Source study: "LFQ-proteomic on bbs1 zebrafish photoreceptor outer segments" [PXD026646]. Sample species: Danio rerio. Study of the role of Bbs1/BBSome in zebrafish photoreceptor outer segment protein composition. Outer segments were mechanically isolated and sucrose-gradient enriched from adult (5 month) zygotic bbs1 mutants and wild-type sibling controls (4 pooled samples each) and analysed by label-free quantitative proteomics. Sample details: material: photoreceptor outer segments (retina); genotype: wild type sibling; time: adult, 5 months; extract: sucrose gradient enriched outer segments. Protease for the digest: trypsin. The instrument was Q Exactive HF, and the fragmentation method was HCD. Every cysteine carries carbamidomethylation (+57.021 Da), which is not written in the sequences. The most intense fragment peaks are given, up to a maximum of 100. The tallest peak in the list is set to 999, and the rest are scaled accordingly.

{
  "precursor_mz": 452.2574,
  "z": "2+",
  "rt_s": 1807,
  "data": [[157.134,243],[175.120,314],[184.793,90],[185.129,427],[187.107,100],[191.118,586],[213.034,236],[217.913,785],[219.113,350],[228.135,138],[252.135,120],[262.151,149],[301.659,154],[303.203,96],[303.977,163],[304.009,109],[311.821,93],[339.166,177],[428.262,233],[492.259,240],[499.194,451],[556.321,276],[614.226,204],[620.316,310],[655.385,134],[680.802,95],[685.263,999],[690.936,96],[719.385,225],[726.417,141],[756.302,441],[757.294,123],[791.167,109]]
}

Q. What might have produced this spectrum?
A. {"LAVQAVM(ox)R": 0.98}

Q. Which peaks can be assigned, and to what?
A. b2 (185.13), y1 (175.12), y5 (620.32), y5-CH4SO (556.32), a2 (157.13), y4 (492.26), y4-CH4SO (428.26), y6 (719.39), y6-CH4SO (655.39)

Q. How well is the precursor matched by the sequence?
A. Against the calculated m/z of 452.2577, the error is -0.6 ppm.

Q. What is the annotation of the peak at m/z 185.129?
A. It is b2 at m/z 185.129: the first 2 residues (LA), charge 1+.

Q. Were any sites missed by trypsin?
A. It has none.